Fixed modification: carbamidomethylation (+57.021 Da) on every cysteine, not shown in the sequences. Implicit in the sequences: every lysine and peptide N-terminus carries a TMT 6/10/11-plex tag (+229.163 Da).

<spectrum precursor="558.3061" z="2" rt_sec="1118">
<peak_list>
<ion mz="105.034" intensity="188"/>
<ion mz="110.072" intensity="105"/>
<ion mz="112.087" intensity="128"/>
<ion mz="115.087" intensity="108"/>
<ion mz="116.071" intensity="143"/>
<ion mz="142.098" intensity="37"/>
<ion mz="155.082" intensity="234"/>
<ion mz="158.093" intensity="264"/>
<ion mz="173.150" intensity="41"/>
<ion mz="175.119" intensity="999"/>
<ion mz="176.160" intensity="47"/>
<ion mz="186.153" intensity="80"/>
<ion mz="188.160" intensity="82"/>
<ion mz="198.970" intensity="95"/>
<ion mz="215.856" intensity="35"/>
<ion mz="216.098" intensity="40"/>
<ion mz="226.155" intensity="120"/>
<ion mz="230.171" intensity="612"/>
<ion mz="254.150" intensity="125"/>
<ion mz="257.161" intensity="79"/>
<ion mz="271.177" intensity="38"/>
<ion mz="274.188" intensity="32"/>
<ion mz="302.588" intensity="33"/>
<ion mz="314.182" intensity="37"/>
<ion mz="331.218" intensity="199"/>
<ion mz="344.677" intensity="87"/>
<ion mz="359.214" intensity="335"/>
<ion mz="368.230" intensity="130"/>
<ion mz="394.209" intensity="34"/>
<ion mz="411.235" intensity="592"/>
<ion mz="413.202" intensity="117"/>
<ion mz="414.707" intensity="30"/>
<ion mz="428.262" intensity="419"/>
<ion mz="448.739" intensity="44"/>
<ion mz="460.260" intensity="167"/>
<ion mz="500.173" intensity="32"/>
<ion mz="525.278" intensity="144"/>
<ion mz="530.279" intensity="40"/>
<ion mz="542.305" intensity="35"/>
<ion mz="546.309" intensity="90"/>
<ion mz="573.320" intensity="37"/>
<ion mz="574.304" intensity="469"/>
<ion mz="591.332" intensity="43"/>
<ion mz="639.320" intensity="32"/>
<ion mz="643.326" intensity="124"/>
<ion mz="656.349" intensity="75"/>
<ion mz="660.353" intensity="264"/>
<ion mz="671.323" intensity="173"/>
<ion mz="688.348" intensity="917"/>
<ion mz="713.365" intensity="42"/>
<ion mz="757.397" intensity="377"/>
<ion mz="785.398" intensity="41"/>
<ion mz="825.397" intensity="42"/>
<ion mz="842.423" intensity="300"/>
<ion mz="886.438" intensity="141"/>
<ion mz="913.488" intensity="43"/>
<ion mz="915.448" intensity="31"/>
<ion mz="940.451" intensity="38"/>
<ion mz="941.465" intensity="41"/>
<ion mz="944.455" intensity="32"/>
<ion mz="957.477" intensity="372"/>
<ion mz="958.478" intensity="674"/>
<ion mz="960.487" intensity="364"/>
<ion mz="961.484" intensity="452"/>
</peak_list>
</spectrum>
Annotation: 175.119 is y1+ +R, 274.188 is y2+ +V, 428.262 is y4+ +PG, 542.305 is y5+ +N, 656.349 is y6+ +N, 757.397 is y7+ +T, 359.214 is b1+ +E, 460.260 is b2+ +T, 574.304 is b3+ +N, 688.348 is b4+ +N, 785.398 is b5+ +P, 842.423 is b6+ +G, 158.093 is y1-NH3+, 257.161 is y2-NH3+, 314.182 is y3-NH3+, 411.235 is y4-NH3+, 525.278 is y5-NH3+, 639.320 is y6-NH3+, 671.323 is b4-NH3+, 825.397 is b6-NH3+, 331.218 is a1+, 546.309 is a3+, 660.353 is a4+, 155.082 is int. PG, 216.098 is int. TN, 254.150 is int. PGV, 112.087 is imm(R-NH3), 230.171 is cleaved tag
ID: ETNNPGVR [99%]
Elemental formula: C43[13C]4H79N14[15N]O16 | Theoretical neutral mass: 1114.5934 Da | Precursor error: +3.8 ppm | Bonds covered: 7 of 7 | Protein match: Cyclic GMP-AMP phosphodiesterase SMPDL3A (Smpdl3a, P70158) | Taxon: Mus musculus | Neutral mass: 1114.598 Da

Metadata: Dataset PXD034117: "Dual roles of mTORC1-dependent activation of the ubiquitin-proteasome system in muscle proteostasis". The analysed material came from Mus musculus. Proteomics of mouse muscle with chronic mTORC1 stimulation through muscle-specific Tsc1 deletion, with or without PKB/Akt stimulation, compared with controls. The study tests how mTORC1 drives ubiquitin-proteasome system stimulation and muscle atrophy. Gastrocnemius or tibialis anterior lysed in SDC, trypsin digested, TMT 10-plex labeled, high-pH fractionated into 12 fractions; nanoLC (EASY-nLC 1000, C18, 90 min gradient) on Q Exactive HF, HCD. Digestion was done with trypsin. The measurements were made on Q Exactive HF.